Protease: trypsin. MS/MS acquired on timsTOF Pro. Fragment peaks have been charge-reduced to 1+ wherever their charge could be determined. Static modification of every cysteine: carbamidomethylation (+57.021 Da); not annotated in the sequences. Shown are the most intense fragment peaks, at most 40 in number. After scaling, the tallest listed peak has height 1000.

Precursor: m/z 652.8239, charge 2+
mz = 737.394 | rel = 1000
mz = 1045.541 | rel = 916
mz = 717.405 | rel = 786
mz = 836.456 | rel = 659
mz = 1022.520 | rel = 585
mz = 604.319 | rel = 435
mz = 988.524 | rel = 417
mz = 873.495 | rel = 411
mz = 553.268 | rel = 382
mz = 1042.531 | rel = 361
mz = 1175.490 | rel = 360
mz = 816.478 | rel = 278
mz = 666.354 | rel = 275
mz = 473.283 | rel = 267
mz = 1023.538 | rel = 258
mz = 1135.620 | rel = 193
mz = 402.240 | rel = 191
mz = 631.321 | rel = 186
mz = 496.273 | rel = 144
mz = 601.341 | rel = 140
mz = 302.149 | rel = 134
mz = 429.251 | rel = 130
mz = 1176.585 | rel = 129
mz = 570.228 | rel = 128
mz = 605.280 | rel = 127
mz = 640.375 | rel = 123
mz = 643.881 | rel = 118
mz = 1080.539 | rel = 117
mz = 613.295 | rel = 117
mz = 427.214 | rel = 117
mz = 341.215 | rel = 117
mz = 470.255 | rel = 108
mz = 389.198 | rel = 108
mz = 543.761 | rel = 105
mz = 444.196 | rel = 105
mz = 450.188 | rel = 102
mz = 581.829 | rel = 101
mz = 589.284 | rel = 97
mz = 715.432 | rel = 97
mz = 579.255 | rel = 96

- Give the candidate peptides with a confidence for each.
  GAMGDGVLMAGGIR
Chance of being right: 0.99

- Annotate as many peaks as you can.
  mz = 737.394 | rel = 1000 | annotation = none
mz = 1045.541 | rel = 916 | annotation = y11
mz = 717.405 | rel = 786 | annotation = y7
mz = 836.456 | rel = 659 | annotation = none
mz = 1022.520 | rel = 585 | annotation = none
mz = 604.319 | rel = 435 | annotation = y6
mz = 988.524 | rel = 417 | annotation = y10
mz = 873.495 | rel = 411 | annotation = y9
mz = 553.268 | rel = 382 | annotation = none
mz = 1042.531 | rel = 361 | annotation = none
mz = 1175.490 | rel = 360 | annotation = none
mz = 816.478 | rel = 278 | annotation = y8
mz = 666.354 | rel = 275 | annotation = none
mz = 473.283 | rel = 267 | annotation = y5
mz = 1023.538 | rel = 258 | annotation = none
mz = 1135.620 | rel = 193 | annotation = none
mz = 402.240 | rel = 191 | annotation = y4
mz = 631.321 | rel = 186 | annotation = none
mz = 496.273 | rel = 144 | annotation = none
mz = 601.341 | rel = 140 | annotation = none
mz = 302.149 | rel = 134 | annotation = none
mz = 429.251 | rel = 130 | annotation = none
mz = 1176.585 | rel = 129 | annotation = y12
mz = 570.228 | rel = 128 | annotation = b7-18
mz = 605.280 | rel = 127 | annotation = none
mz = 640.375 | rel = 123 | annotation = none
mz = 643.881 | rel = 118 | annotation = none
mz = 1080.539 | rel = 117 | annotation = none
mz = 613.295 | rel = 117 | annotation = none
mz = 427.214 | rel = 117 | annotation = none
mz = 341.215 | rel = 117 | annotation = none
mz = 470.255 | rel = 108 | annotation = none
mz = 389.198 | rel = 108 | annotation = none
mz = 543.761 | rel = 105 | annotation = none
mz = 444.196 | rel = 105 | annotation = none
mz = 450.188 | rel = 102 | annotation = none
mz = 581.829 | rel = 101 | annotation = none
mz = 589.284 | rel = 97 | annotation = none
mz = 715.432 | rel = 97 | annotation = none
mz = 579.255 | rel = 96 | annotation = none

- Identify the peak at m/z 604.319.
  The signal at m/z 604.319 corresponds to y6, namely the last 6 residues (MAGGIR), charge 1+.